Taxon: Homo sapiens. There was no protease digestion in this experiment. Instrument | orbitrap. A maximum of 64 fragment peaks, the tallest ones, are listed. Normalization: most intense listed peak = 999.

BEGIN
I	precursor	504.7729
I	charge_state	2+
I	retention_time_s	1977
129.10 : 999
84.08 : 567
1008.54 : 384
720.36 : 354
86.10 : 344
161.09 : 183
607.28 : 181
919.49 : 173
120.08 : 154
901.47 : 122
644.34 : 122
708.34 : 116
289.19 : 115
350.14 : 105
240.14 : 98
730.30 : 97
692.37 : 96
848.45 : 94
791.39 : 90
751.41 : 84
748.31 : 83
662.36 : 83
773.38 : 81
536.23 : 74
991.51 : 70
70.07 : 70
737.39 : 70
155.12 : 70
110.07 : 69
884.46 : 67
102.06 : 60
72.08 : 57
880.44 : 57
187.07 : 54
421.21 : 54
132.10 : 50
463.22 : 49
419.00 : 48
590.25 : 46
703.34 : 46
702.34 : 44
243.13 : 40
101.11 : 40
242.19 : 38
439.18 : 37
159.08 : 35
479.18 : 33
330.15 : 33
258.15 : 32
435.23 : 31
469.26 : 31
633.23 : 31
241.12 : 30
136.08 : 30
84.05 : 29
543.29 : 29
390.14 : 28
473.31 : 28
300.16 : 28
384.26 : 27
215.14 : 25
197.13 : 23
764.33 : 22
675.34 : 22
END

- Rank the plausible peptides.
  KEYDALKAA (confidence 99%)

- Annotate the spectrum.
  161.09 is y2+ +AA; 289.19 is y3+ +K; 473.31 is y5+ +AL; 751.41 is y7+ +YD; 880.44 is y8+ +E; 258.15 is b2+ +KE; 421.21 is b3+ +Y; 536.23 is b4+ +D; 607.28 is b5+ +A; 720.36 is b6+ +L; 848.45 is b7+ +K; 919.49 is b8+ +A; 384.26 is y4-H2O+; 240.14 is b2-H2O+; 241.12 is b2-NH3+; 590.25 is b5-NH3+; 702.34 is b6-H2O+; 703.34 is b6-NH3+; 901.47 is b8-H2O+; 101.11 is a1+; 692.37 is a6+; 1008.54 is parent+; 300.16 is int. DAL; 350.14 is int. YDA; 463.22 is int. YDAL; 479.18 is int. EYDA; 84.05 is imm(E-H2O); 84.08 is imm(K-NH3); 86.10 is imm(L/I); 102.06 is imm(E); 136.08 is imm(Y)

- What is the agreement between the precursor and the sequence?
  Taking 504.7717 as the calculated m/z, the error equals +2.5 ppm.

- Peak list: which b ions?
  b2, b3, b4, b5, b6, b7 and b8.